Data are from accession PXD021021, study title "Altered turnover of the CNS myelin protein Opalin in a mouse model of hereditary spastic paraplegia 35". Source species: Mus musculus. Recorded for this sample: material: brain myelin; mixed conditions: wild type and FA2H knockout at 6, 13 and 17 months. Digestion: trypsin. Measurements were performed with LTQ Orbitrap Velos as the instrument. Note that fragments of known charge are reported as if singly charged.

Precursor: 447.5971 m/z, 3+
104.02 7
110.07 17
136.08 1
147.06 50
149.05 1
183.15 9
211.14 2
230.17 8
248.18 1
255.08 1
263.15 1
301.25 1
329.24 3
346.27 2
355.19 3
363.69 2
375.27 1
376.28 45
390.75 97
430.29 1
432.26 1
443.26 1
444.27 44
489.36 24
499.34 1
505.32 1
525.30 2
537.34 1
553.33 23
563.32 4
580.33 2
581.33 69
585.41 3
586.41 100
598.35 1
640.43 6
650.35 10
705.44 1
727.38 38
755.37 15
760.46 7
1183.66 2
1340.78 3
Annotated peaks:
y1 +K[TMT6plex] 376.28
y2 +I 489.36
y3 +P 586.41
y4 +C[Propionamide] 760.46
b1 +[TMT6plex]-V 329.24
b2 +D 444.27
b3 +H 581.33
b4 +C[Propionamide] 755.37
b3-H2O 563.32
a1 301.25
a3 553.33
a4 727.38
p 1340.78
int(PI-CO) 183.15
int(PI) 211.14
immonium H 110.07
tag ion 230.17
Candidates, best first:
1) [TMT6plex]-VDHC[Propionamide]PIK[TMT6plex] 0.99
Molecular formula: C54[13C]8H103N13[15N]2O15S
Monoisotopic mass: 1339.7688 Da
Error: +0.5 ppm
Share of listed intensity explained: 67%
Residues the ladder does not order: none